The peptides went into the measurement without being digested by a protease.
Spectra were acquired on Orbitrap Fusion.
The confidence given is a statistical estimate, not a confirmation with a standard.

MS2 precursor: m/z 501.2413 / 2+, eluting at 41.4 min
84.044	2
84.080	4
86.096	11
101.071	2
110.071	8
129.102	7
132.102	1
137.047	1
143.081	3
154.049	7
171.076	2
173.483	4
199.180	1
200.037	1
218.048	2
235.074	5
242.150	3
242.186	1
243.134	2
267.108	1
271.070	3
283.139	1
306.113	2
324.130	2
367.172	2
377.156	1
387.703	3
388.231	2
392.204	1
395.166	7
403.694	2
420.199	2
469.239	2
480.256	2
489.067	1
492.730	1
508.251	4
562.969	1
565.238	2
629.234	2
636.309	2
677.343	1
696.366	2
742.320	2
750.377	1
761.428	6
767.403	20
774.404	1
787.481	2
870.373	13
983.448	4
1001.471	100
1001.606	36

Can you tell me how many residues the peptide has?
It has 9 residues.

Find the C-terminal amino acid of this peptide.
L/I (leucine or isoleucine).

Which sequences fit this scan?
SM(+15.99)AGEHIQL
Assignment confidence: high, 99%

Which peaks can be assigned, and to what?
| m/z | ion |
|---|---|
| 84.044 | imm E-H2O |
| 86.096 | imm L/I |
| 101.071 | imm Q |
| 110.071 | imm H |
| 132.102 | y1 |
| 171.076 | b2-CH4SO |
| 235.074 | b2 |
| 242.150 | y2-H2O |
| 243.134 | y2-NH3 |
| 306.113 | b3 |
| 324.130 | GEH internal |
| 395.166 | AGEH internal |
| 469.239 | p-CH4SO 2+ |
| 492.730 | p-NH3 2+ |
| 508.251 | EHIQ internal |
| 565.238 | b6-CH4SO |
| 629.234 | b6 |
| 696.366 | y6 |
| 742.320 | b7 |
| 750.377 | y7-NH3 |
| 767.403 | y7 |
| 870.373 | b8 |
| 1001.471 | p |

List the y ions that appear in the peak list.
y1, y6 and y7.

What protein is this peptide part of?
4-trimethylaminobutyraldehyde dehydrogenase (ALDH9A1, P49189), residues 126 to 134.